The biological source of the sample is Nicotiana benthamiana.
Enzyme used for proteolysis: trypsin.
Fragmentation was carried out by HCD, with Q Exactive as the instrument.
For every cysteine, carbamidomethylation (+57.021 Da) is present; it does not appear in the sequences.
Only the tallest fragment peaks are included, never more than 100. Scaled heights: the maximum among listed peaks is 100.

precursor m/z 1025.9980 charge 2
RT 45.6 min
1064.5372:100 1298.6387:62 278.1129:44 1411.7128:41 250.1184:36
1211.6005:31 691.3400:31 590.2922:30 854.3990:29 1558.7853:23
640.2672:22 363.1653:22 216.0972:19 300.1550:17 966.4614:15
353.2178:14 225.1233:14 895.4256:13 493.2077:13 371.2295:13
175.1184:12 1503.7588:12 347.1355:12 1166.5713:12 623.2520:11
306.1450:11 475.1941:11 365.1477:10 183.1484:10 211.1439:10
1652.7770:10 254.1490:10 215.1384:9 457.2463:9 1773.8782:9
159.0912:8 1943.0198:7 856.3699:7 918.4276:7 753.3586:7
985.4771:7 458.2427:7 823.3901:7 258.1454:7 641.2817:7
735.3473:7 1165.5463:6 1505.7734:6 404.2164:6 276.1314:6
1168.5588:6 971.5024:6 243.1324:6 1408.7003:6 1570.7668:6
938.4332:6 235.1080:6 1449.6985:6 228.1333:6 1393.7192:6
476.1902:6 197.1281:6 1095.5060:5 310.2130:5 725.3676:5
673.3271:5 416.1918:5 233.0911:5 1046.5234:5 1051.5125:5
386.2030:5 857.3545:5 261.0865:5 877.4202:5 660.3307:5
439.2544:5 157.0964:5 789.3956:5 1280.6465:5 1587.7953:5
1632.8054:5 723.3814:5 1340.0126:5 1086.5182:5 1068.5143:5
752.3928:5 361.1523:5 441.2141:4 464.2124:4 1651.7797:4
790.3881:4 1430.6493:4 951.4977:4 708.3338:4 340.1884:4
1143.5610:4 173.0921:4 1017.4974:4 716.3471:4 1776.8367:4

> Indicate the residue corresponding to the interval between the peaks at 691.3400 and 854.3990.
The distance between the peaks is 163.0590, which fits the residue mass of tyrosine (Y), 163.0633.

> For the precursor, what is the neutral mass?
Result 2049.981 Da; calc: (m/z − 1.00728) × 2.

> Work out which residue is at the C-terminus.
K = lysine.

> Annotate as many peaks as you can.
404.2164 is y3; 590.2922 is y4; 691.3400 is y5; 854.3990 is y6; 1064.5372 is y8; 1211.6005 is y9; 1298.6387 is y10; 1411.7128 is y11; 1558.7853 is y12; 1773.8782 is y14; 278.1129 is b2; 365.1477 is b3; 493.2077 is b4; 640.2672 is b5; 753.3586 is b6; 258.1454 is y2-H2O; 386.2030 is y3-H2O; 673.3271 is y5-H2O; 1046.5234 is y8-H2O; 1280.6465 is y10-H2O; 1393.7192 is y11-H2O; 261.0865 is b2-NH3; 347.1355 is b3-H2O; 475.1941 is b4-H2O; 623.2520 is b5-NH3; 735.3473 is b6-H2O; 250.1184 is a2; 1017.4974 is prec-NH3^2; 183.1484 is internal-PI-CO; 211.1439 is internal-PI; 216.0972 is internal-SQ; 235.1080 is internal-SF; 276.1314 is internal-QF; 363.1653 is internal-SQF; 416.1918 is internal-TWQ; 789.3956 is internal-PIYTWQ; 159.0912 is immonium W

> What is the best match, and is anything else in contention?
NYSQFISFPIYTWQEK
ID confidence: 0.99

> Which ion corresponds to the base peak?
It is y8 at m/z 1064.5372: the last 8 residues (PIYTWQEK), charge 1+.

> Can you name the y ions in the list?
y3, y4, y5, y6, y8, y9, y10, y11, y12 and y14.